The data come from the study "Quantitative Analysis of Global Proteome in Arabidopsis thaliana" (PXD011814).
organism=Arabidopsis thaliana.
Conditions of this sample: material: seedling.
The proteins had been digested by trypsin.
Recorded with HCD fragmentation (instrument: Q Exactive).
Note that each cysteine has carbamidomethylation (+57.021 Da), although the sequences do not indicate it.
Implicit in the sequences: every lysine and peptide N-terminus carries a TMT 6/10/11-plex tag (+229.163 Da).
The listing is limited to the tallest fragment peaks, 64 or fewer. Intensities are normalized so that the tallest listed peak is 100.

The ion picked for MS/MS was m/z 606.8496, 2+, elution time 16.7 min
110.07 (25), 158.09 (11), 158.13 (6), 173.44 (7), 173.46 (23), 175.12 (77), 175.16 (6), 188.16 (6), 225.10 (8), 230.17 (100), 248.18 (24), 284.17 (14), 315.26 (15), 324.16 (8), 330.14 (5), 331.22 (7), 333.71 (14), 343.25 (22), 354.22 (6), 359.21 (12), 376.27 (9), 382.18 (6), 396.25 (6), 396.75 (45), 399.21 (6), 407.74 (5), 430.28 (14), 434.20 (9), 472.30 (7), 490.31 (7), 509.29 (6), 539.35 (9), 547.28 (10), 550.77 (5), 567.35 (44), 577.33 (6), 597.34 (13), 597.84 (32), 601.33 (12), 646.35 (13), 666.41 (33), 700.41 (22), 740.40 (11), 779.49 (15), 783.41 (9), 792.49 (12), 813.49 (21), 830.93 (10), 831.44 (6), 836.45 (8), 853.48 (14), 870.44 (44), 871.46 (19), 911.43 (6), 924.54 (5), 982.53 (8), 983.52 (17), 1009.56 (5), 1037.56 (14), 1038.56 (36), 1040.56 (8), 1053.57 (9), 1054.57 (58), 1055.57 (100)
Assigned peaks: y1 +R = 175.12, y4 +SGD = 434.20, y5 +I = 547.28, y6 +V = 646.35, y7 +H = 783.41, y8 +S = 870.44, b1 +L = 343.25, b2 +S = 430.28, b3 +H = 567.35, b4 +V = 666.41, b4++ = 333.71, b5 +I = 779.49, y1-NH3 = 158.09, y3-NH3 = 330.14, a1 = 315.26, a3 = 539.35, prec-H2O++ = 597.84, int(SHV) = 324.16, immonium H = 110.07, tag ion = 230.17
Sequence: LSHVISGDR
Probability: 99%
Mods: only the fixed ones
Calculated mass: 1211.6825 Da
Precursor error: +1.7 ppm
Intensity explained: 44%
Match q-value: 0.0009